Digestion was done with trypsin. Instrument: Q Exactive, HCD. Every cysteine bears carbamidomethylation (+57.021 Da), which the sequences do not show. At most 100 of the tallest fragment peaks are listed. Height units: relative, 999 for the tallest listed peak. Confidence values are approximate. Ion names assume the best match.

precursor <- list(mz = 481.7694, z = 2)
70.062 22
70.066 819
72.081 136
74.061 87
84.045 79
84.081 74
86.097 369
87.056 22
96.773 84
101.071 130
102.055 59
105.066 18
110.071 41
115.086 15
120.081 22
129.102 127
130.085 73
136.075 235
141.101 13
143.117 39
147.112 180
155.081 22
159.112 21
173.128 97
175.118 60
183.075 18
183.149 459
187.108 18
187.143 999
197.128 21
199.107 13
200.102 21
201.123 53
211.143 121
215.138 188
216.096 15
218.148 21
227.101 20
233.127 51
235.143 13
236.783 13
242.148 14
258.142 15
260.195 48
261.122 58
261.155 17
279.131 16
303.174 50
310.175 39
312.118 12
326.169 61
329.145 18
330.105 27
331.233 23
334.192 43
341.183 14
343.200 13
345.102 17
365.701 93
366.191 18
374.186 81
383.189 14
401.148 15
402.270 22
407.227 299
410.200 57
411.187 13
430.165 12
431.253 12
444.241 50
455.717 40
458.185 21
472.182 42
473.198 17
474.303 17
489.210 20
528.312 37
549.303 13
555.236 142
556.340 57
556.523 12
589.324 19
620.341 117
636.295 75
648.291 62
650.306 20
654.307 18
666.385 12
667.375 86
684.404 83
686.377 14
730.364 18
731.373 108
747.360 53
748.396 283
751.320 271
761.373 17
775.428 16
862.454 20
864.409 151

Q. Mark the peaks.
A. a1 74.061, Q-NH3 immonium 84.045, K-NH3 immonium 84.081, L/I immonium 86.097, Q immonium 101.071, y1-H2O 129.102, y1-NH3 130.085, y1 147.112, a2 187.143, b2-H2O 197.128, b2 215.138, y2 260.195, b3-NH3 326.169, y3 331.233, b3 343.200, y7-NH3++ 366.191, y4 402.270, y5 549.303, y6-CH4SO 556.340, y6 620.341, y7-CH4SO 684.404, y7-NH3 731.373, y7 748.396

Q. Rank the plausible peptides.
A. TIQAM[+15.9949]AALK
Probability correct: 99%
Runners-up: none close

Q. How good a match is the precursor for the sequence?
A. The m/z calculates to 481.7706, so the error is -2.5 ppm.

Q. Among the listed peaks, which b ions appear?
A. b2 and b3.